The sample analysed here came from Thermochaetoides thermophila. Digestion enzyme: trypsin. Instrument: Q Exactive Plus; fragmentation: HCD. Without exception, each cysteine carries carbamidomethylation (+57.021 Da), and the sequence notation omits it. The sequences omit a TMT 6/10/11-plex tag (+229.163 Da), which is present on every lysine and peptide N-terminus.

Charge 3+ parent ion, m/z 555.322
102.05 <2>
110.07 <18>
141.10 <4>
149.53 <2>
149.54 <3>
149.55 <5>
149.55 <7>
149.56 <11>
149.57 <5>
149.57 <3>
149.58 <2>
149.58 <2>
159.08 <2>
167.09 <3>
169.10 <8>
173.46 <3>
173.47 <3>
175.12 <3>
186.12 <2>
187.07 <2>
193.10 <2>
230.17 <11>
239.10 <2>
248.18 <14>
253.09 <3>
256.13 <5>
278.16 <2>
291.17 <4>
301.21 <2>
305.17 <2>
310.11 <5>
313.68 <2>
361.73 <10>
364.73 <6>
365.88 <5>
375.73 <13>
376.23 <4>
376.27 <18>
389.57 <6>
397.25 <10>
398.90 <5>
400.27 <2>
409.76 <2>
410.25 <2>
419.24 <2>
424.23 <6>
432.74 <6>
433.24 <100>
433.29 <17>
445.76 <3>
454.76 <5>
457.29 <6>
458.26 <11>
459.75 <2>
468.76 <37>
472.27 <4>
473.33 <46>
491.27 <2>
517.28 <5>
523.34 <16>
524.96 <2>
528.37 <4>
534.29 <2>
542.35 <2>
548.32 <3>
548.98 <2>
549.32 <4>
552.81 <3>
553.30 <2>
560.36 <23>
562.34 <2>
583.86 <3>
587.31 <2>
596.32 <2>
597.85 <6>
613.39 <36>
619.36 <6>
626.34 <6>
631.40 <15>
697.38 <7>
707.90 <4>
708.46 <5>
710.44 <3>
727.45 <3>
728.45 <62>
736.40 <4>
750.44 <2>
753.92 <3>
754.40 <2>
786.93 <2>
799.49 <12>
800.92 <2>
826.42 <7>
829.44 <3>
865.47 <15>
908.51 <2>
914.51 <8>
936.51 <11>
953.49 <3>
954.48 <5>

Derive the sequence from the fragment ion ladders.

The uncharged mass of the precursor at m/z 555.322 (3+) is 1662.944 Da.

y series, reading in from the C-terminus, initial value water plus a proton (19.018):
y1 376.27: +357.25 = K(+229.16)
y2 473.33: +97.06 = P
y3 560.36: +87.03 = S
y4 631.40: +71.04 = A
y5 728.45: +97.05 = P
y6 799.49: +71.04 = A
y7 914.51: +115.02 = D
Gap between the last y ion and the whole peptide (MH+): 749.44 = an unread stretch

b fragments, read from the N-terminus, starting with one proton (1.007):
b1 301.21: +300.20 = A with the terminal +229.16
b2 400.27: +99.06 = V
b3 457.29: +57.02 = G
b 613.39: +156.10 = a gap that may be R, or G + V (this step gives no order)
b 750.44: +137.05 = H
b 865.47: +115.03 = D
b 936.51: +71.04 = A

That gives AVG[gap 156.10]HDAPASPK; these steps do not settle the rest.

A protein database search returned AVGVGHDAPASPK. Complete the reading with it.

VG accounts for the 156.10 gap (calc. 156.090).
Peptide mass: 1662.946 Da (calculated).

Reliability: 0.99
Ion assignments: 110.07 [Imm-H], 141.10 [internal AP-CO], 159.08 [internal AS], 169.10 [internal AP], 187.07 [internal DA], 230.17 [cleaved tag], 253.09 [internal HD], 256.13 [internal PAS], 301.21 [b1], 310.11 [internal GHD], 364.73 [y5^2], 375.73 [b6^2], 376.27 [y1], 400.27 [b2], 424.23 [b7-H2O^2], 433.24 [b7^2], 457.29 [b3], 459.75 [b8-H2O^2], 468.76 [b8^2], 473.33 [y2], 517.28 [b9^2], 542.35 [y3-H2O], 549.32 [precursor-H2O^3], 552.81 [b10^2], 560.36 [y3], 587.31 [b11-H2O^2], 596.32 [b11^2], 613.39 [b5], 631.40 [y4], 710.44 [y5-H2O], 728.45 [y5], 750.44 [b6], 799.49 [y6], 865.47 [b7], 908.51 [a8], 914.51 [y7], 936.51 [b8]